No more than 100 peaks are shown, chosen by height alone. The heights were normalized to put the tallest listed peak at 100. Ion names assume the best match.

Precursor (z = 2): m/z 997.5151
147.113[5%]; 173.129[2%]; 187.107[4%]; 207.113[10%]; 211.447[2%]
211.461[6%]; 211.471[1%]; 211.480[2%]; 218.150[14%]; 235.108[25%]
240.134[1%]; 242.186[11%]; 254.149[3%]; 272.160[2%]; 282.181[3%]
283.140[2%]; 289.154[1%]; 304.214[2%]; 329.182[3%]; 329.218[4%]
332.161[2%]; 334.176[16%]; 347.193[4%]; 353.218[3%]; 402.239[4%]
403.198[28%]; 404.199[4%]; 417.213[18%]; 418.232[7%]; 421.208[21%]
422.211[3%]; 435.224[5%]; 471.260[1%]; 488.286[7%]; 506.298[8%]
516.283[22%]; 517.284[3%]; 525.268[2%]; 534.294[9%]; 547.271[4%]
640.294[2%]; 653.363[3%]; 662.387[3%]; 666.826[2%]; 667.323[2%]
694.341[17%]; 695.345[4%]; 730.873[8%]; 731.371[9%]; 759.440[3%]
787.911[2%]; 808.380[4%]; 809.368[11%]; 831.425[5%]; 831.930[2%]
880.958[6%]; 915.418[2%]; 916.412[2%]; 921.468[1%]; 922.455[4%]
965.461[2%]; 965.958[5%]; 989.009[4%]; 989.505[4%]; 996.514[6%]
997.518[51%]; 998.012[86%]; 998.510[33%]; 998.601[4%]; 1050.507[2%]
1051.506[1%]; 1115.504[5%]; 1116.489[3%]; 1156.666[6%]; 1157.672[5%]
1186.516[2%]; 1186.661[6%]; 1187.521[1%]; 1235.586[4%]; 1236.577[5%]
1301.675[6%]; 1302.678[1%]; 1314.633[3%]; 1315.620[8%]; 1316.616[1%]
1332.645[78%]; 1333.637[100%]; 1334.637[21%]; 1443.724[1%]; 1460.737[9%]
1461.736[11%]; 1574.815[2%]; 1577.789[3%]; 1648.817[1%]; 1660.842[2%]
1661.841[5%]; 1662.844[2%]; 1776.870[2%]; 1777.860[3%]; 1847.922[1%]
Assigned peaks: 147.113 -> y1 +K, 218.150 -> y2 +A, 347.193 -> y3 +E, 418.232 -> y4 +A, 547.271 -> y5 +E, 694.341 -> y6 +F, 808.380 -> y7 +N, 921.468 -> y8 +I, 1050.507 -> y9 +E, 1235.586 -> y11 +GQ, 1332.645 -> y12 +P, 666.826 -> y12++, 1460.737 -> y13 +K, 730.873 -> y13++, 1660.842 -> y15 +SL, 235.108 -> b2 +AY, 334.176 -> b3 +V, 421.208 -> b4 +S, 534.294 -> b5 +L, 662.387 -> b6 +K, 759.440 -> b7 +P, 1776.870 -> b16, 1847.922 -> b17 +A, 329.182 -> y3-H2O, 1314.633 -> y12-H2O, 1315.620 -> y12-NH3, 1443.724 -> y13-NH3, 403.198 -> b4-H2O, 516.283 -> b5-H2O, 207.113 -> a2, 506.298 -> a5, 989.009 -> prec-NH3++, 997.518 -> prec++, 187.107 -> int. VS, 242.186 -> int. LK, 283.140 -> int. PGQ, 329.218 -> int. SLK, 525.268 -> int. PGQEI, 404.199 -> b4-H2O M+1, 422.211 -> b4 M+1, 517.284 -> b5-H2O M+1, 667.323 -> y12++ M+1, 695.345 -> y6 M+1, 731.371 -> y13++ M+1, 989.505 -> prec-NH3++ M+1, 998.012 -> prec++ M+1, 998.510 -> prec++ M+2, 1051.506 -> y9 M+1, 1316.616 -> y12-NH3 M+1, 1333.637 -> y12 M+1, 1334.637 -> y12 M+2, 1461.736 -> y13 M+1, 1777.860 -> b16 M+1
Putative peptide: AYVSLKPGQEINFEAEAK - 0.99
Modifications: none
Elemental formula: C90H140N22O29
Calculated mass: 1993.0157 Da
Matched intensity: 80%
From protein: Large ribosomal subunit protein uL23 (rplW, Q0K621)
Position in protein: 87-104
Organism: Cupriavidus necator
Neutral mass: 1993.016 Da

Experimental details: Organism: Cupriavidus necator H16. Sample details: strain: H16 (DSM 428); genome: GCA_000009285.2; material: whole cells; setting: chemostat steady state; medium: minimal medium, ammonium limitation (fructose carbon source); dilution rate: 0.25 per hour. Protein cleavage by trypsin. Instrument: Q Exactive HF; fragmentation: HCD.